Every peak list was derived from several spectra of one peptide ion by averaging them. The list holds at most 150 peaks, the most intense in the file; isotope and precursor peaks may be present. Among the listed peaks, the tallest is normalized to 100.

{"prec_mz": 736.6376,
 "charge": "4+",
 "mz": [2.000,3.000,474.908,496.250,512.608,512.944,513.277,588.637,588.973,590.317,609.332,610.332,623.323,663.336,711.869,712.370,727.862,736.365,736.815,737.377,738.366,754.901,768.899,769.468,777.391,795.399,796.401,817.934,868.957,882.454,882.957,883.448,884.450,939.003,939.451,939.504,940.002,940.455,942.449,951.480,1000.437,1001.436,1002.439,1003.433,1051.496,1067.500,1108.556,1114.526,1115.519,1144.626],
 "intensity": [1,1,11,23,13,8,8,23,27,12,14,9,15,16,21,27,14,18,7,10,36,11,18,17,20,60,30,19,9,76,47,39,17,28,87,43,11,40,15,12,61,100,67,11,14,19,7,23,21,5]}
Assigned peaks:
mz,ion
474.908,b14^3
496.250,y4
512.608,b15^3
512.944,b15^3 iso1
513.277,b10-17^2
588.637,b17^3
588.973,b17^3 iso1
609.332,y5
610.332,y5 iso1
711.869,b14^2
712.370,y27^4
738.366,y6
769.468,b7
777.391,y7-18
795.399,y7
796.401,y7 iso1
817.934,b16^2
939.003,b18^2
939.451,y9
939.504,b18^2 iso1
940.002,b18^2 iso2
940.455,y9 iso1
942.449,y18-18^2
951.480,y18^2
1067.500,y10
Proposed sequence: PIKPLGYGDTGSVHLVELQGSGELFAMK
P(correct): 90%
Other candidates: -
Mods: none | Elemental formula: C133H211N33O40S | Residues the ladder does not order: I2-Y7, G8-T10, G11-H14, G20-S21, F25-K28

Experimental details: Source organism: Zea mays. The spectra were recorded with CID fragmentation.